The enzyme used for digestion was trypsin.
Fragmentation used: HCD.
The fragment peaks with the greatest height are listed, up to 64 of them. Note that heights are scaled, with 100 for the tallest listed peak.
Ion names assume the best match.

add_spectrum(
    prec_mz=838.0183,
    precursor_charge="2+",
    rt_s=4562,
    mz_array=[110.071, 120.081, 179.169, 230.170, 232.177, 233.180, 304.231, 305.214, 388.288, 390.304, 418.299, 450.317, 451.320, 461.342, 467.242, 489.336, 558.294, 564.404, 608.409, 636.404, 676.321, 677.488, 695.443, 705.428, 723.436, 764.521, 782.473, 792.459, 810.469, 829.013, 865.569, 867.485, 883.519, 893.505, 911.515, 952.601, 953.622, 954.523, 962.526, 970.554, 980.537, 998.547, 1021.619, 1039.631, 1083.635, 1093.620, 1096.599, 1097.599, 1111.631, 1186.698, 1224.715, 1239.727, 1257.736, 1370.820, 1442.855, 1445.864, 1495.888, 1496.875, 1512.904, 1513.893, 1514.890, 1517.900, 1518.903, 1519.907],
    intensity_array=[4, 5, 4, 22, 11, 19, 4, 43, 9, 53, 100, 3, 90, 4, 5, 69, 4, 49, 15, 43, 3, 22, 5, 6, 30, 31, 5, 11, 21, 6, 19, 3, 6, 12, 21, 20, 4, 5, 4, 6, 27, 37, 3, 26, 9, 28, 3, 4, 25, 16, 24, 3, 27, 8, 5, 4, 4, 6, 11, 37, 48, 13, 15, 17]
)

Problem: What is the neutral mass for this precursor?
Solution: Applying (m/z − 1.00728) × 2 yields 1674.022 Da.

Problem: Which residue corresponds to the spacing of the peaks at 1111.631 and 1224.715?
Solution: The observed gap, 113.084, agrees with the residue mass of leucine or isoleucine (L/I), 113.084.

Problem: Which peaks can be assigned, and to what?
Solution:
y1: 451.320
y2: 564.404
y3: 677.488
y4: 764.521
y5: 865.569
y6: 952.601
y7: 1039.631
y8: 1186.698
y9: 1257.736
b1: 418.299
b2: 489.336
b3: 636.404
b4: 723.436
b5: 810.469
b6: 911.515
b7: 998.547
b8: 1111.631
b9: 1224.715
y7-H2O: 1021.619
y9-H2O: 1239.727
b4-H2O: 705.428
b5-H2O: 792.459
b6-H2O: 893.505
b7-H2O: 980.537
b8-H2O: 1093.620
a1: 390.304
a2: 461.342
a3: 608.409
a4: 695.443
a5: 782.473
a6: 883.519
a7: 970.554
a8: 1083.635
p-H2O++: 829.013
Imm-F: 120.081
whole tag: 305.214

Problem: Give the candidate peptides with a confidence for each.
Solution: (+304.21)-IAFSSTSLLK(+304.21)
Certainty: near certain, 99%

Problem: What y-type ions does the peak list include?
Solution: y1, y2, y3, y4, y5, y6, y7, y8 and y9.

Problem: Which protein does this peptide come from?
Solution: Acyl-coenzyme A thioesterase 9, mitochondrial (ACOT9, Q9Y305), residues 241 to 250.